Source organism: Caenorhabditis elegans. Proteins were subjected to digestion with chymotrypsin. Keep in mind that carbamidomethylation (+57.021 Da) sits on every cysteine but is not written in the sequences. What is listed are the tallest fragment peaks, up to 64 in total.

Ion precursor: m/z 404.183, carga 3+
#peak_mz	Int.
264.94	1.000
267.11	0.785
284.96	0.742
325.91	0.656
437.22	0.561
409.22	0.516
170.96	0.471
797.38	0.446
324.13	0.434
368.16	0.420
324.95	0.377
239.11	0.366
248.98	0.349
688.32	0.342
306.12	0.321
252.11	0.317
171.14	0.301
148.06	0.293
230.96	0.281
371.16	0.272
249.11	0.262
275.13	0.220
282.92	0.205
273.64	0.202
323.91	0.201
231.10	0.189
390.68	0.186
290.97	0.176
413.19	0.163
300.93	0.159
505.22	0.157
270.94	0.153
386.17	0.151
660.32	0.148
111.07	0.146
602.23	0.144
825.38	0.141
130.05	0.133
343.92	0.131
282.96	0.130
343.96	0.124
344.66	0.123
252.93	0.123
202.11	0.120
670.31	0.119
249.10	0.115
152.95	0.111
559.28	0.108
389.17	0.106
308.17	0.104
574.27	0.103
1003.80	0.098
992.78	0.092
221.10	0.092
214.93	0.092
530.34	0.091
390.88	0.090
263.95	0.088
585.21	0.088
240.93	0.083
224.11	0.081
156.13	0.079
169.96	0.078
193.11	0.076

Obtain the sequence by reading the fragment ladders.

With m/z 404.183 and charge 3+, the precursor has a neutral mass of 1209.527 Da.

We read the y series from the C-terminus, starting from water plus a proton (19.018):
y1 148.06: +129.04 = E
y2 249.11: +101.05 = T
y3 386.17: +137.06 = H
MH+ minus the last y ion: 824.36 = a gap, left open

We read the b series from the N-terminus, starting from a proton (1.007):
b2 267.11: +266.10 = a gap that could be E + H
b3 324.13: +57.02 = G
b4 437.22: +113.09 = L/I
b5 574.27: +137.05 = H
b6 688.32: +114.05 = N
b7 825.38: +137.06 = H
The last b ion falls 367.14 short of MH+ minus water, which corresponds to a gap, left open

These singly charged ions give only part of the sequence: <266.10>GLHNHHTE. L stands for leucine or isoleucine, which have the same mass.

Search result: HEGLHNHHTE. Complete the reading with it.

266.10: HE, 266.102 by calculation
Calculated mass 1209.528 Da; observed 1209.527 Da.

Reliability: very high, 99%
Annotated peaks:
m/z 130.05: y1-H2O
m/z 148.06: y1
m/z 231.10: y2-H2O
m/z 239.11: a2
m/z 249.10: b2-H2O
m/z 249.11: y2
m/z 267.11: b2
m/z 306.12: b3-H2O
m/z 308.17: internal GLH
m/z 324.13: b3
m/z 344.66: b6 2+
m/z 368.16: y3-H2O
m/z 386.17: y3
m/z 389.17: internal HNH
m/z 409.22: a4
m/z 413.19: b7 2+
m/z 437.22: b4
m/z 505.22: y4-H2O
m/z 574.27: b5
m/z 660.32: a6
m/z 670.31: b6-H2O
m/z 688.32: b6
m/z 797.38: a7
m/z 825.38: b7